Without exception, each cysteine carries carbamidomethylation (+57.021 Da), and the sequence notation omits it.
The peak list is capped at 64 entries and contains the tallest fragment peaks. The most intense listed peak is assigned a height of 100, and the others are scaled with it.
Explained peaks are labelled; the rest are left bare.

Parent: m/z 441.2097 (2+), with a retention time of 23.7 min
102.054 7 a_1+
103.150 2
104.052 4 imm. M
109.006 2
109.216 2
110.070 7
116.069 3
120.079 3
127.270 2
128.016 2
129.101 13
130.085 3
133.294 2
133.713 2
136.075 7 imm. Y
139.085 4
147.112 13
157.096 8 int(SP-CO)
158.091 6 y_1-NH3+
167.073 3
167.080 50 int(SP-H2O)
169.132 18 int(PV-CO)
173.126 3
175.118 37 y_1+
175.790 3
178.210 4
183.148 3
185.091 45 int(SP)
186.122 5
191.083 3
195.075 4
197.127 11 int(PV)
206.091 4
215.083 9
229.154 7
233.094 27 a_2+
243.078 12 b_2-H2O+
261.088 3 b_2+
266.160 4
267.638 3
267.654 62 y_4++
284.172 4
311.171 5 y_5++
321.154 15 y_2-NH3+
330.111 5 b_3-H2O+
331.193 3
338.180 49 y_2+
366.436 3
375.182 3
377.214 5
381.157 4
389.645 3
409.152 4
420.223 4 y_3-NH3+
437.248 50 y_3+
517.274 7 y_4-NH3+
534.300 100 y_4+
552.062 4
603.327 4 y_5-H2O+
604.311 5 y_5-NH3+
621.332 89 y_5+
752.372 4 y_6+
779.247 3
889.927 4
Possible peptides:
1. EMSPVYR, 99%
Elemental formula: C38H60N10O12S; Precursor error: -7.3 ppm; Intensity explained: 80%; Backbone bonds with an ion: 6 of 6; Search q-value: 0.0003; Organism: Flavobacterium johnsoniae; Measured neutral mass: 880.405 Da

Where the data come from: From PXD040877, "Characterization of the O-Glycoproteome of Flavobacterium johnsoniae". Taxon: Flavobacterium johnsoniae UW101. The sample: strain: UW101; material: soluble fraction; extract: SDS-PAGE gel bands, trypsin digest. Digestion enzyme: trypsin. Data were collected on Orbitrap Fusion Lumos.